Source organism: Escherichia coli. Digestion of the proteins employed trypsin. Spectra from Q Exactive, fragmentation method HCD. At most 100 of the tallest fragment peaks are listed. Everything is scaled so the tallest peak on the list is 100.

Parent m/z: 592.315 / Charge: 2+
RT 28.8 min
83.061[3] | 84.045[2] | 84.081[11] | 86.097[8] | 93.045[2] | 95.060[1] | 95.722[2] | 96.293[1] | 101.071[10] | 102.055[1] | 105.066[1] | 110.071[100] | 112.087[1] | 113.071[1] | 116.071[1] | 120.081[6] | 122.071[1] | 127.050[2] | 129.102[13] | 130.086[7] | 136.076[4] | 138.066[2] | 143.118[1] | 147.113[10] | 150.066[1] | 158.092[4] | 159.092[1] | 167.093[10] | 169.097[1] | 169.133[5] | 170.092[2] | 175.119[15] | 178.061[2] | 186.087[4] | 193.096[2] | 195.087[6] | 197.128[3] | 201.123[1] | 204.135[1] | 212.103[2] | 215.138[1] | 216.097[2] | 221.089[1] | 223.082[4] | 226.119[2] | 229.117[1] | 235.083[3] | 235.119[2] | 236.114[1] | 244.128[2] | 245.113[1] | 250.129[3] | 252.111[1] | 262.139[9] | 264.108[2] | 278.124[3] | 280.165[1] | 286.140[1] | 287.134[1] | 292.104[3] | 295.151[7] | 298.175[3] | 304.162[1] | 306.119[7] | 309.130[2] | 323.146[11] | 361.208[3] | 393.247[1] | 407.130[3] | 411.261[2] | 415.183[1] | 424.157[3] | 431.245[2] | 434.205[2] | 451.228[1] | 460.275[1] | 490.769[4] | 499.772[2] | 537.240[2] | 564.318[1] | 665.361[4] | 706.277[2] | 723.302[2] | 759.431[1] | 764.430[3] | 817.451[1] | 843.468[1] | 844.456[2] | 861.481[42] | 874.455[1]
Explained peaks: 175.119 y1, 304.162 y2, 451.228 y3, 564.318 y4, 665.361 y5, 764.430 y6, 861.481 y7, 431.245 y7^2+, 499.772 y8^2+, 186.087 b2, 323.146 b3, 287.134 y2-17, 434.205 y3-17, 843.468 y7-18, 844.456 y7-17, 490.769 y8-18^2+, 101.071 a1, 158.092 a2, 295.151 a3, 167.093 int(GH-28), 169.133 int(PV-28), 195.087 int(GH), 197.128 int(PV), 201.123 int(VT), 215.138 int(TL), 235.119 int(HP), 280.165 int(PVT-18), 298.175 int(PVT), 411.261 int(PVTL), 84.045 imm E-18, 86.097 imm L/I, 102.055 imm E, 110.071 imm H, 112.087 imm R-17, 120.081 imm F
Peptide candidates:
  [Carbamidomethyl]-AGHPVTLFER | 70%
Neutral mass: 1182.615 Da